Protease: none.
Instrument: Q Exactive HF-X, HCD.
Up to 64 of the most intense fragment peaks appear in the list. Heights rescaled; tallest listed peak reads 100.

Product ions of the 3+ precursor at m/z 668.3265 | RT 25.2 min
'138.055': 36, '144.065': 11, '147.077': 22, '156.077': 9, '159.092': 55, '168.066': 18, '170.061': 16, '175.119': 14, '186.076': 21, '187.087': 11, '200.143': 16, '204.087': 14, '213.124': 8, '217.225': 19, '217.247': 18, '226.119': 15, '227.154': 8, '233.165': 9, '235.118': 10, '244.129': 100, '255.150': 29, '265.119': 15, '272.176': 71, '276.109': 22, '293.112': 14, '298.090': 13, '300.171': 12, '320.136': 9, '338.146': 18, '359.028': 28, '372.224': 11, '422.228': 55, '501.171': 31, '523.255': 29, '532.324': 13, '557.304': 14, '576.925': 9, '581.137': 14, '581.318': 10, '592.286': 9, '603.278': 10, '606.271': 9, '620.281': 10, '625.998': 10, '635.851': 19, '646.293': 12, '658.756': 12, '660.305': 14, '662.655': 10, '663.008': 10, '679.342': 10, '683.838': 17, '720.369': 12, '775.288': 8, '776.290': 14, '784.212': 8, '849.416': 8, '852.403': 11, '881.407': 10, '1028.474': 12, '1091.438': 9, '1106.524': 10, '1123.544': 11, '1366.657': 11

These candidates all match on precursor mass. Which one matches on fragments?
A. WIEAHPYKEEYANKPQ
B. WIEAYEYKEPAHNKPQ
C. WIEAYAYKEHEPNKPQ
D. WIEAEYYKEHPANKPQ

A, namely WIEAHPYKEEYANKPQ. Matched b and y ions stand at 10 for A, 5 for B, 6 for C and 6 for D.

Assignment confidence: almost certain
Fragment ions: y1 +Q at 147.077, y2 +P at 244.129, y3 +K at 372.224, y5 +AN at 557.304, y6 +Y at 720.369, y7 +E at 849.416, y11 at 1366.657, y11 2+ at 683.838, y14 2+ +EAH at 852.403, b2 +WI at 300.171, y2-H2O at 226.119, a2 at 272.176, p-NH3 3+ at 662.655, internal EAH-H2O at 320.136, internal EAH at 338.146, immonium W at 159.092